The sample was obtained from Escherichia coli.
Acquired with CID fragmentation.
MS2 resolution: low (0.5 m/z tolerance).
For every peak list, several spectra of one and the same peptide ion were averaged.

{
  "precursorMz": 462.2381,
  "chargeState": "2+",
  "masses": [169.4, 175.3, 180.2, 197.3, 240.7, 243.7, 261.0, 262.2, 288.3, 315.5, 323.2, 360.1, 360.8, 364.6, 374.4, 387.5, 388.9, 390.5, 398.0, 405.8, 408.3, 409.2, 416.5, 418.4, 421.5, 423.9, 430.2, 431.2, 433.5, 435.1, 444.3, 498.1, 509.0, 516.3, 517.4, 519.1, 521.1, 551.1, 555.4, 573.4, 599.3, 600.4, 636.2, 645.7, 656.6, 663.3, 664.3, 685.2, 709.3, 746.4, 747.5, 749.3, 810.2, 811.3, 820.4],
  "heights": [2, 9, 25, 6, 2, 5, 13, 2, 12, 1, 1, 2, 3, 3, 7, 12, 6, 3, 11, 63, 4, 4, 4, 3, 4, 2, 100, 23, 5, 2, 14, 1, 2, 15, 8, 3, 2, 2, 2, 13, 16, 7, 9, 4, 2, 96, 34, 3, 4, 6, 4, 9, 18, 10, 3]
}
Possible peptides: {"IM[Oxidation]M[Oxidation]EVIR": "99%"}
PTMs: oxidation on M2 and oxidation on M3; Formula: C38H70N10O12S2; Calculated monoisotopic mass: 922.4616 Da; Cleavages seen: 6 of 6; Source protein: Deoxyribose-phosphate aldolase (deoC, P0A6L0); Protein positions: 184-190
Labelled peaks:
175.3: y1
261.0: b2
288.3: y2
387.5: y3
405.8: y6(2+)
408.3: b3
516.3: y4
519.1: b4-18
636.2: b5
663.3: y5
664.3: y5 iso1
749.3: b6
810.2: y6
811.3: y6 iso1